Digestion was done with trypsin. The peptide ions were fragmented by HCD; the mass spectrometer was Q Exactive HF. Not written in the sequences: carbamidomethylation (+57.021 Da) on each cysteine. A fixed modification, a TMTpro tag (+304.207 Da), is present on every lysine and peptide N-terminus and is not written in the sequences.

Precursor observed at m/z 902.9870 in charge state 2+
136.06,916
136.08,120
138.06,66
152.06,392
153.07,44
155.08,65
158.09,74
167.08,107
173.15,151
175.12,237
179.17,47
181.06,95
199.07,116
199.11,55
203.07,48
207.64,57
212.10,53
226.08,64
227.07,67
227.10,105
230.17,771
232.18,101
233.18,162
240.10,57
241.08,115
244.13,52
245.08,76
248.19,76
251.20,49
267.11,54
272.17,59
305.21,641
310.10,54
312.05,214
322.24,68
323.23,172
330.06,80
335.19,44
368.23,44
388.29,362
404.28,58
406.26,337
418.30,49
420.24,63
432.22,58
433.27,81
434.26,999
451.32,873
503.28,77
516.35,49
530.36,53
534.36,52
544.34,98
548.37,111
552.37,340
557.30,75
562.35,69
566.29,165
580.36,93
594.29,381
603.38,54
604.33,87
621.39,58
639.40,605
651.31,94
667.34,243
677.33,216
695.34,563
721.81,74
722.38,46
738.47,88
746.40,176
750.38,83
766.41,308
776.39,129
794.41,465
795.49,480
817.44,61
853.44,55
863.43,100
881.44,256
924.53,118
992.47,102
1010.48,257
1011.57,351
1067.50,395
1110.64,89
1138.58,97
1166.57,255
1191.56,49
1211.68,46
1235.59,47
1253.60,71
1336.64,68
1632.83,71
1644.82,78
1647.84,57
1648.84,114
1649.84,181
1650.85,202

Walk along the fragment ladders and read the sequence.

The precursor's neutral mass is 1803.959 Da, given m/z 902.9870 and charge 2+.

From a start of water plus a proton (19.018), the y ions read from the C-terminal end:
y1 451.32: +432.30 = K(+304.21)
y2 552.37: +101.05 = T
y3 639.40: +87.03 = S
y4 738.47: +99.07 = V
y5 795.49: +57.02 = G
y6 924.53: +129.04 = E
y7 1011.57: +87.04 = S
y8 1110.64: +99.07 = V
y9 1211.68: +101.04 = T
Going from the last y ion to the whole peptide (MH+): 593.29 = a gap that fits C(+57.02) + E, after taking off the terminal +304.21 (order open)

The b ions, taken from the N-terminus, build up from a proton (1.007):
b1 434.26: +433.25 = E with the terminal +304.21
b2 594.29: +160.03 = C(+57.02)
b3 695.34: +101.05 = T
b4 794.41: +99.07 = V
b5 881.44: +87.03 = S
b6 1010.48: +129.04 = E
b7 1067.50: +57.02 = G
b8 1166.57: +99.07 = V
b9 1253.60: +87.03 = S
From: last b ion; to: whole peptide (MH+ - H2O); difference: 533.36 = a gap that fits K(+304.21) + T (order open)

Assigned peptide ECTVSEGVSTK, theoretical mass 1803.953 Da.

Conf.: very strong, 99%
Peak identities: 244.13 (internal GVS) | 305.21 (whole tag) | 406.26 (a1+) | 434.26 (b1+) | 451.32 (y1+) | 534.36 (y2-H2O+) | 552.37 (y2+) | 566.29 (a2+) | 594.29 (b2+) | 621.39 (y3-H2O+) | 639.40 (y3+) | 667.34 (a3+) | 677.33 (b3-H2O+) | 695.34 (b3+) | 738.47 (y4+) | 766.41 (a4+) | 776.39 (b4-H2O+) | 794.41 (b4+) | 795.49 (y5+) | 853.44 (a5+) | 863.43 (b5-H2O+) | 881.44 (b5+) | 924.53 (y6+) | 992.47 (b6-H2O+) | 1010.48 (b6+) | 1011.57 (y7+) | 1067.50 (b7+) | 1110.64 (y8+) | 1138.58 (a8+) | 1166.57 (b8+) | 1211.68 (y9+) | 1235.59 (b9-H2O+) | 1253.60 (b9+) | 1336.64 (b10-H2O+)